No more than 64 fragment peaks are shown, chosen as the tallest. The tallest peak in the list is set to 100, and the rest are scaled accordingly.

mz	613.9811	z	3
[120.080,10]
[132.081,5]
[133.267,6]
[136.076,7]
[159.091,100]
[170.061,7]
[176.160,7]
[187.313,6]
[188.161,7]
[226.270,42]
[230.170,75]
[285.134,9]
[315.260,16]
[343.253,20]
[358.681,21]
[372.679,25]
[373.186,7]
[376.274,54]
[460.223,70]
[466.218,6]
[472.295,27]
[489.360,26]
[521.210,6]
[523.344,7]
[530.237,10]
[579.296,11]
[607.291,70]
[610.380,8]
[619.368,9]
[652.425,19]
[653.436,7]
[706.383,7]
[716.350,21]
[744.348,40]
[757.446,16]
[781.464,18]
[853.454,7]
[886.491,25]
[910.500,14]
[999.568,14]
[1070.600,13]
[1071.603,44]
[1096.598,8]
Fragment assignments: imm(W) at 159.09; tag ion at 230.17; b3 at 607.29; b2 at 460.22; y1 at 376.27; b4 at 744.35; y2 at 489.36; b4++ at 372.68; a4 at 716.35; y3 at 652.43; y4 at 781.46; y5 at 910.50; a3 at 579.30; b6++ at 530.24; imm(F) at 120.08; int. FH at 285.13; y6 at 1096.60; imm(Y) at 136.08
Rank 1: (+229.16)-DDFHWEEYLK(+229.16) [firm, 99%]
Modified residues: a TMT 6/10/11-plex tag on the N-terminus and a TMT 6/10/11-plex tag on K10
Calculated mass: 1838.9245 Da
Mass error: -1.6 ppm
Matched intensity: 63%
Cleavages seen: 8 of 9
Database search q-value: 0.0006
Measured neutral mass: 1838.921 Da
Residues the ladder does not order: D1-D2

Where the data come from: In terms of species, the sample is from Homo sapiens. Cell pellets lysed in SDT buffer, FASP trypsin digestion, TMT 6-plex labelling, high-pH reverse-phase fractionation, nanoLC C18 separation, Orbitrap data-dependent top10 HCD acquisition in positive mode. The sample: strain: SaOS-2; material: osteosarcoma cells; tmt mix: MST4 overexpression and empty vector control, three replicates each. The peptides come from proteins digested with trypsin. Instrument: Orbitrap Fusion, HCD.